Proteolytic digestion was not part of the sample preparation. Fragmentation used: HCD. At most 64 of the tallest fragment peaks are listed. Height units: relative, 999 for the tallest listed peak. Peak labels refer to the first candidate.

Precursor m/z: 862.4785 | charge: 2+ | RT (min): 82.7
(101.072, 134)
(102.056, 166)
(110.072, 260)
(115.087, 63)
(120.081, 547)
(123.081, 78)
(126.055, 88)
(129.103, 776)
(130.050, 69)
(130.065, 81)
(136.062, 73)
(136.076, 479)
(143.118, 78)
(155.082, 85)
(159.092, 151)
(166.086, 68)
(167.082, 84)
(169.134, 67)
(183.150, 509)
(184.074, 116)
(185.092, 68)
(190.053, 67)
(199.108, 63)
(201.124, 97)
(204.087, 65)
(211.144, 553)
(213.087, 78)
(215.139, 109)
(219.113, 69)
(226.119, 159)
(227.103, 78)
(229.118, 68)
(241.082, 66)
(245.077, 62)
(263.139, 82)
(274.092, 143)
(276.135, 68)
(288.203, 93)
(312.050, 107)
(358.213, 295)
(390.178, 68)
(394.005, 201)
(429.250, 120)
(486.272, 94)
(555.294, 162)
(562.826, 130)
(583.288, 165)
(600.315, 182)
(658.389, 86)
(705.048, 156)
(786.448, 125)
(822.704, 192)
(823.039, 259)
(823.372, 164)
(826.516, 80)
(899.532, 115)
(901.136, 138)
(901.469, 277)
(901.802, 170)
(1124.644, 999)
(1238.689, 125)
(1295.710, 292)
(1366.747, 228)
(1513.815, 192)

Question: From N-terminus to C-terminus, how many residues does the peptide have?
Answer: Peptide length = 15 residues.

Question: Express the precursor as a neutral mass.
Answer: The value is 1722.942 Da, the product of (m/z − 1.00728) and 2.

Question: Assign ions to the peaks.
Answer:
y2 +RL: 288.20
y5 +EQL: 658.39
y6 +Q: 786.45
y7 +L: 899.53
y9 +PQ: 1124.64
y9^2+: 562.83
y10 +N: 1238.69
y11 +G: 1295.71
y12 +A: 1366.75
y13 +F: 1513.82
b2 +PL: 211.14
b3 +F: 358.21
b4 +A: 429.25
b5 +G: 486.27
b6 +N: 600.32
b6-17: 583.29
a2: 183.15
internal FA: 219.11
internal PQ: 226.12
internal FAG: 276.14
internal FAGN: 390.18
Q immonium: 101.07
E immonium: 102.06
F immonium: 120.08

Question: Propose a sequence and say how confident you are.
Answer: PLFAGNPQLQEQLRL (very high)

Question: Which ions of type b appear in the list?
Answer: b2, b3, b4, b5 and b6.